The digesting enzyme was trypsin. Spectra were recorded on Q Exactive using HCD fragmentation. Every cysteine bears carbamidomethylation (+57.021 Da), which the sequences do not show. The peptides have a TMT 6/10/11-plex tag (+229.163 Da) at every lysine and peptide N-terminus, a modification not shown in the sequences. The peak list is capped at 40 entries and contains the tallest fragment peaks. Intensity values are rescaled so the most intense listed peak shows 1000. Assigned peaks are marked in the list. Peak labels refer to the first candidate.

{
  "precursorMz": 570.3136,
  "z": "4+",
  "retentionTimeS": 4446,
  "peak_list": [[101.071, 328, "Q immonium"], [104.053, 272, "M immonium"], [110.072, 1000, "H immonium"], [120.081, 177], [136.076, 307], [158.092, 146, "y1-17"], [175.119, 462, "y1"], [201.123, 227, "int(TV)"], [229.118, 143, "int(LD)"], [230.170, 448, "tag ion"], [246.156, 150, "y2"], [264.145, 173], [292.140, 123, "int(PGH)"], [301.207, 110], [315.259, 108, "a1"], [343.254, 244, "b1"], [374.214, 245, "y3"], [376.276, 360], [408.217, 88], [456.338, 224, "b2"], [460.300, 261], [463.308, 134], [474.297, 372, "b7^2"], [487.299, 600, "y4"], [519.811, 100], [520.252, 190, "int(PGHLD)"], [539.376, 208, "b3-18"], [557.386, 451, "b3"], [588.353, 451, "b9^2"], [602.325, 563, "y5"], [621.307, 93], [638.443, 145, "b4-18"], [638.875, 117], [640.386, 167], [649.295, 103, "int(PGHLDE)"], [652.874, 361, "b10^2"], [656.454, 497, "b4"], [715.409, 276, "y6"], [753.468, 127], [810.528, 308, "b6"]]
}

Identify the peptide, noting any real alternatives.
ILTVPGHLDEMQLDIQAR (prob. 0.99)